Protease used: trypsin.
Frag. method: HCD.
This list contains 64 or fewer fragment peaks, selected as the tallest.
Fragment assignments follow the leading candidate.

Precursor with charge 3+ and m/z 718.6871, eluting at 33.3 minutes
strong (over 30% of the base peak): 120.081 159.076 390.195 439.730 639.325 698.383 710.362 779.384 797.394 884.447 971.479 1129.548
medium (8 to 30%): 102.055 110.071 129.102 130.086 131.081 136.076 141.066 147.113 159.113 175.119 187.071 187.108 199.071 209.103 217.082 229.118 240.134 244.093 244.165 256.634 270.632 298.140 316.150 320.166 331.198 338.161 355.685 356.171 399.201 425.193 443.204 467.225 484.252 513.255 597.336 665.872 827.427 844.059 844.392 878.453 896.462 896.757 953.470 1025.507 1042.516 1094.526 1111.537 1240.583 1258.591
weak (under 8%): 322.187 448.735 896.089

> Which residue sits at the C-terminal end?
Lysine (K)

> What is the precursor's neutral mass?
2153.039 Da, where the mass equals 3 times (m/z − 1.00728).

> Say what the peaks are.
ion	m/z
y1	147.113
y2	244.165
y3	331.198
y4	484.252
y5	597.336
y6	698.383
y7	827.427
y8	884.447
y9	971.479
y10	1042.516
y11	1129.548
y12	1258.591
b2	209.103
b3	356.171
b4	443.204
b5++	270.632
b6	639.325
b6++	320.166
b7	710.362
b7++	355.685
b8	797.394
b8++	399.201
b9	896.462
b9++	448.735
b10	1025.507
b10++	513.255
y1-H2O	129.102
y1-NH3	130.086
y4-NH3	467.225
y9-H2O	953.470
y11-H2O	1111.537
y12-H2O	1240.583
b3-H2O	338.161
b4-H2O	425.193
b8-H2O	779.384
b8-H2O++	390.195
b9-H2O	878.453
b9-H2O++	439.730
b11-H2O	1094.526
internal AS-CO	131.081
internal AS-H2O	141.066
internal AS	159.076
internal SV-CO	159.113
internal GE	187.071
internal SV	187.108
internal ES-H2O	199.071
internal ES	217.082
internal VE	229.118
internal SVE-H2O	298.140
internal SVE	316.150
immonium E	102.055
immonium H	110.071
immonium F	120.081

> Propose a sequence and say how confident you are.
HAFSPVASVESASGETLH[+15.9949]SPK (prob. 0.90)

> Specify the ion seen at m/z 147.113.
It is y1 at m/z 147.113: the last residue (K), charge 1+.

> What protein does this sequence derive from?
Alpha-2-HS-glycoprotein (Ahsg, P29699), residues 302 to 322.

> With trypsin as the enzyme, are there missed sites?
No missed sites.

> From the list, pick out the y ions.
y1, y2, y3, y4, y5, y6, y7, y8, y9, y10, y11 and y12.